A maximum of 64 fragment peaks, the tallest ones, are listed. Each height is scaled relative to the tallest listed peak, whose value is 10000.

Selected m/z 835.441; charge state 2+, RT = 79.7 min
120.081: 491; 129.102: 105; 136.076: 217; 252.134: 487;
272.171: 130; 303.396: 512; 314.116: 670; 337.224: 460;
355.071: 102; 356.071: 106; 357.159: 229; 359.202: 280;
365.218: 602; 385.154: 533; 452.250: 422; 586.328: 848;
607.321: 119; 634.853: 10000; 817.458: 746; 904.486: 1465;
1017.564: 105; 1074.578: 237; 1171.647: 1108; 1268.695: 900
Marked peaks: 120.081 -> imm(F); 252.134 -> internal PPG; 272.171 -> y2; 359.202 -> y3; 365.218 -> internal PPGI; 452.250 -> internal PPGIS; 586.328 -> y11^2+; 607.321 -> y5; 634.853 -> y12^2+; 817.458 -> y7; 904.486 -> y8; 1017.564 -> y9; 1074.578 -> y10; 1171.647 -> y11; 1268.695 -> y12
Peptide call: C[+57.0215]LGAPPGISPITFSPR 99%
Modified residues: carbamidomethylation on C1
Bond coverage: 9 of 15
Organism: Stylophora pistillata
Measured neutral mass: 1668.867 Da

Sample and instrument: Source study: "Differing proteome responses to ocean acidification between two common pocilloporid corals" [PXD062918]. The sample was taken from Stylophora pistillata. The sample: material: whole body tissue; treatment: seawater pCO2 ~480 ppm (control); time: 62 days; medium: seawater at 28 C; method: Q Exactive HF, label-free. Digestion: trypsin. Tandem mass spectra were obtained by HCD.